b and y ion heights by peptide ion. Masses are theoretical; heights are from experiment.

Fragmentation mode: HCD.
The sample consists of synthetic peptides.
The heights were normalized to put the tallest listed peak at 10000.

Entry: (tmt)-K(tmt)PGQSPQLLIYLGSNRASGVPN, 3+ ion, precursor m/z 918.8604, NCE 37
```
#1 (133.06,200) y1
#2 (230.11,3899) y2
#3 (294.22,300) b1++
#4 (435.28,800) b4++
#5 (478.80,2000) b5++
#6 (527.33,200) b6++
#7 (587.43,3201) b1
#8 (591.36,10000) b7++
#9 (647.90,8301) b8++
#10 (704.44,6001) b9++
#11 (741.50,100) b3
#12 (760.98,1700) b10++
#13 (842.51,600) b11++
#14 (869.56,500) b4
#15 (901.45,300) y9
#16 (956.59,600) b5
#17 (958.47,1500) y10
#18 (1071.55,800) y11
#19 (1181.70,200) b7
#20 (1213.70,400) b19++
#21 (1234.62,1100) y12
#22 (1263.23,200) b20++
#23 (1294.79,100) b8
#24 (1347.70,500) y13
#25 (1407.87,100) b9
#26 (1460.79,200) y14
```

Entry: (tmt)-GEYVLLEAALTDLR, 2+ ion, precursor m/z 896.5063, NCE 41
```
#1 (175.12,3101) y1
#2 (287.19,800) b1
#3 (288.20,10000) y2
#4 (403.23,200) y3
#5 (416.23,2800) b2
#6 (504.28,100) y4
#7 (579.30,2800) b3
#8 (617.36,100) y5
#9 (678.37,3000) b4
#10 (688.40,200) y6
#11 (759.44,700) y7
#12 (791.45,2600) b5
#13 (888.48,300) y8
#14 (904.53,800) b6
#15 (1001.56,200) y9
#16 (1033.58,700) b7
#17 (1104.61,400) b8
#18 (1114.65,300) y10
#19 (1175.65,200) b9
#20 (1213.72,100) y11
#21 (1505.82,200) y13
#22 (1617.89,200) b13
```

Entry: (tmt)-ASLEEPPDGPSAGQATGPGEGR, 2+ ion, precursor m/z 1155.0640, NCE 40
```
#1 (175.12,600) y1
#2 (232.14,1600) y2
#3 (301.21,2700) b1
#4 (388.24,4399) b2
#5 (501.32,2900) b3
#6 (515.26,900) y5
#7 (572.28,1200) y6
#8 (630.37,6299) b4
#9 (673.33,700) y7
#10 (727.34,500) y16++
#11 (744.36,900) y8
#12 (759.41,4399) b5
#13 (775.86,900) y17++
#14 (856.46,900) b6
#15 (872.42,400) y9
#16 (929.44,1100) y10
#17 (1000.48,600) y11
#18 (1068.54,1000) b8
#19 (1087.51,300) y12
#20 (1125.56,300) b9
#21 (1184.57,800) y13
#22 (1241.59,10000) y14
#23 (1356.61,800) y15
#24 (1453.67,1000) y16
#25 (1550.72,2300) y17
```

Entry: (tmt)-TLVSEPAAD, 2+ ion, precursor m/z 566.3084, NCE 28
```
#1 (134.04,600) y1
#2 (205.08,1600) y2
#3 (276.12,300) y3
#4 (373.17,2500) y4
#5 (444.30,500) b2
#6 (543.37,1600) b3
#7 (630.40,1100) b4
#8 (759.45,10000) b5
#9 (927.53,2200) b7
```

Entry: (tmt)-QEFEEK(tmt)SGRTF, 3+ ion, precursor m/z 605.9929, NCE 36
```
#1 (120.08,6899) Imm-F
#2 (166.09,4800) y1
#3 (267.13,3601) y2
#4 (358.23,4700) b1
#5 (462.78,5400) y6++
#6 (480.26,3301) y4
#7 (487.27,10000) b2
#8 (527.30,5898) y7++
#9 (567.29,2300) y5
#10 (591.82,2700) y8++
#11 (625.35,9502) b6++
#12 (634.34,4600) b3
#13 (665.35,6499) y9++
#14 (668.86,4600) b7++
#15 (697.37,7202) b8++
#16 (729.87,7100) y10++
#17 (763.38,7700) b4
#18 (892.42,4399) b5
#19 (1053.59,7100) y7
#20 (1182.63,900) y8
#21 (1329.70,1300) y9
```

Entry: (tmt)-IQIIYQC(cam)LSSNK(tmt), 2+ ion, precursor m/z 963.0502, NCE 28
```
#1 (343.25,6802) b1
#2 (376.28,4700) y1
#3 (471.31,6499) b2
#4 (490.32,1899) y2
#5 (577.35,2600) y3
#6 (584.40,7700) b3
#7 (664.38,4399) y4
#8 (697.48,10000) b4
#9 (777.47,2000) y5
#10 (860.54,3799) b5
#11 (937.50,3799) y6
#12 (988.60,3000) b6
#13 (1065.56,2600) y7
#14 (1148.63,700) b7
#15 (1228.62,4800) y8
#16 (1261.72,1200) b8
#17 (1341.70,3101) y9
#18 (1348.75,600) b9
#19 (1454.79,1000) y10
#20 (1582.85,900) y11
```

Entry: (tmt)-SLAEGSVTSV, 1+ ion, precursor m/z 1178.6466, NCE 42
```
#1 (205.12,200) y2
#2 (317.20,10000) b1
#3 (430.29,7100) b2
#4 (501.32,4500) b3
#5 (630.37,3201) b4
#6 (687.39,3000) b5
#7 (774.42,1899) b6
#8 (873.49,200) b7
```

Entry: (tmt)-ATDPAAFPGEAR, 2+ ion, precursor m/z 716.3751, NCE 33
```
#1 (175.12,1100) y1
#2 (246.16,1801) y2
#3 (301.21,900) b1
#4 (402.26,500) b2
#5 (517.28,7500) b3
#6 (529.27,700) y5
#7 (676.34,300) y6
#8 (685.37,600) b5
#9 (747.38,200) y7
#10 (756.41,1500) b6
#11 (818.42,100) y8
#12 (903.48,1500) b7
#13 (915.47,10000) y9
#14 (1030.50,200) y10
#15 (1131.54,600) y11
#16 (1186.59,600) b10
#17 (1257.63,300) b11
```

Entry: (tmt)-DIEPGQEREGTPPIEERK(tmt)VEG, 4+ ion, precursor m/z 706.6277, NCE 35
```
#1 (345.20,5293) b1
#2 (409.26,2942) y5++
#3 (458.28,2942) b2
#4 (461.60,392) y10+++
#5 (473.78,10000) y6++
#6 (538.30,392) y7++
#7 (577.80,784) b8++
#8 (587.32,8237) b3
#9 (609.34,1177) y14+++
#10 (642.33,392) b9++
#11 (643.37,784) y9++
#12 (661.41,784) y4
#13 (670.84,392) b10++
#14 (684.38,392) b4
#15 (691.90,2744) y10++
#16 (721.36,3530) b11++
#17 (721.70,392) b17+++
#18 (741.40,1177) b5
#19 (742.42,392) y11++
#20 (746.40,3333) y18+++
#21 (770.93,980) y12++
#22 (789.41,392) y19+++
#23 (827.10,980) y20+++
#24 (835.45,980) y13++
#25 (869.46,392) b6
#26 (874.95,392) b14++
#27 (939.48,980) b15++
#28 (998.50,196) b7
#29 (1004.00,196) b16++
#30 (1042.05,392) y16++
#31 (1119.09,196) y18++
```

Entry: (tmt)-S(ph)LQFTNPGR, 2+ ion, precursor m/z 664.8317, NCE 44
```
#1 (175.12,10000) y1
#2 (232.14,500) y2
#3 (329.19,7700) y3
#4 (397.17,1801) b1
#5 (443.24,1801) y4
#6 (544.28,2300) y5
#7 (638.31,1200) b3
#8 (691.35,2200) y6
#9 (785.38,600) b4
#10 (819.41,1600) y7
#11 (932.49,900) y8
```

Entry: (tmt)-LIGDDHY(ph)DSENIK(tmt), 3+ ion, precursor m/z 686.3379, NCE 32
```
#1 (343.25,1500) b1
#2 (376.28,9199) y1
#3 (440.74,7598) b6++
#4 (456.34,900) b2
#5 (489.36,3701) y2
#6 (513.36,200) b3
#7 (562.25,6499) b7++
#8 (603.40,5098) y3
#9 (619.77,10000) b8++
#10 (628.39,4299) b4
#11 (657.80,1801) y8++
#12 (663.28,3000) b9++
#13 (715.31,2700) y9++
#14 (727.81,4099) b10++
#15 (732.45,2200) y4
#16 (743.41,6401) b5
#17 (784.83,4299) b11++
#18 (819.48,3701) y5
#19 (841.37,1100) b12++
#20 (857.88,600) y12++
#21 (880.47,1100) b6
#22 (934.50,3899) y6
#23 (1177.53,1500) y7
```

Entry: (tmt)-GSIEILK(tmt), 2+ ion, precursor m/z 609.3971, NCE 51
```
#1 (287.19,2900) b1
#2 (374.22,8198) b2
#3 (376.28,3301) y1
#4 (487.31,4299) b3
#5 (489.36,1600) y2
#6 (602.44,500) y3
#7 (616.35,10000) b4
#8 (729.43,900) b5
#9 (731.49,300) y4
#10 (842.52,200) b6
```

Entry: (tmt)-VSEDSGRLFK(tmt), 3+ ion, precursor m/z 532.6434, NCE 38
```
#1 (262.18,200) y2++
#2 (329.24,1700) b1
#3 (376.28,4199) y1
#4 (416.27,700) b2
#5 (425.28,300) y5++
#6 (468.80,10000) y6++
#7 (480.75,1700) b7++
#8 (523.34,4199) y2
#9 (526.31,900) y7++
#10 (545.31,1600) b3
#11 (634.35,1100) y9++
#12 (636.43,2500) y3
#13 (660.34,7598) b4
#14 (747.37,600) b5
#15 (804.39,500) b6
#16 (1267.68,300) y9
```